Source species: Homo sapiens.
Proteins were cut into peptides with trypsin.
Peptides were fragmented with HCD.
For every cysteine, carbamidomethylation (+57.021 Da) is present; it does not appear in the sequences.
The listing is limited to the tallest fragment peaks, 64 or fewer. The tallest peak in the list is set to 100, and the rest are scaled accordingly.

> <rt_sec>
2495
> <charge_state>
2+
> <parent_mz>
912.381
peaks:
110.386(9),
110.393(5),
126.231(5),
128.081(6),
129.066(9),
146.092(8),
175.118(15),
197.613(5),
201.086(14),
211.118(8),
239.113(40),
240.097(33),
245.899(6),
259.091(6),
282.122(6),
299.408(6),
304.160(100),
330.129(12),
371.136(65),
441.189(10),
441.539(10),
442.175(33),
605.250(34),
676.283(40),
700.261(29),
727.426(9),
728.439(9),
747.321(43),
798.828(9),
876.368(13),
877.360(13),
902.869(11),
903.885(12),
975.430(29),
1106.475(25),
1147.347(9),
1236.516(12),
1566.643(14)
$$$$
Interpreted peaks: 304.160 is y2, 371.136 is b3-NH3, 747.321 is y7, 676.283 is y6, 239.113 is b2-H2O, 605.250 is y5, 442.175 is b4-NH3, 240.097 is b2-NH3, 700.261 is b6-NH3, 975.430 is y9, 1106.475 is y10, 175.118 is y1, 1566.643 is y14, 201.086 is internal AE, 876.368 is y8, 330.129 is internal AEE, 902.869 is parent-H2O++, 441.189 is b4-H2O, 129.066 is internal AG, 259.091 is internal EE
Candidates:
1. QQMAEEMVEAAGEDER via the M+1 peak	high
Modified residues: none; Chemical formula: C71H115N21O31S2; Backbone bonds with an ion: 9 of 15; Organism: Homo sapiens; Order not shown by the fragments: M3-E6, G12-D14